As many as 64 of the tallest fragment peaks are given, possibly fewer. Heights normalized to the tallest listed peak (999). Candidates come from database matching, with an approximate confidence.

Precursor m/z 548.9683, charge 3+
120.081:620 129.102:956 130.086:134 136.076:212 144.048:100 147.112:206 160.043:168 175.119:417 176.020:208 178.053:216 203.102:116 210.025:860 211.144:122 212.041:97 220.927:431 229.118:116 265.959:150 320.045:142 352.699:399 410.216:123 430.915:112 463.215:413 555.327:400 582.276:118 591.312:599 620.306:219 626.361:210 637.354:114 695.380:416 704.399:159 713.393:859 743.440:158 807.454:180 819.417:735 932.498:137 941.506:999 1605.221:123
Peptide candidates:
  LRGEVASIDIKDGSGK, 99%
Modifications: none
Monoisotopic mass: 1643.8842 Da
Matched intensity: 58%
Bond coverage: 8 of 15
Taxon: Pseudomonas aeruginosa
Order not fixed by the main ion series: L1-V5, D12-G15
Identified fragments:
941.506	b9
129.102	y1-H2O
713.393	b7
819.417	y8
591.312	y6
695.380	b7-H2O
463.215	y5
555.327	b5
352.699	y7 2+
626.361	b6
147.112	y1
704.399	y7
932.498	y9
130.086	y1-NH3
410.216	y8 2+
229.118	internal EV

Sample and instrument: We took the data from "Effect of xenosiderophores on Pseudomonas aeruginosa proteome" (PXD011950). The sample was taken from Pseudomonas aeruginosa PAO1. Recorded for this sample: strain: PAO1; material: cell lysate; medium: iron-starvation medium. Peptides were produced with trypsin as the protease. Tandem mass spectra were obtained on Q Exactive.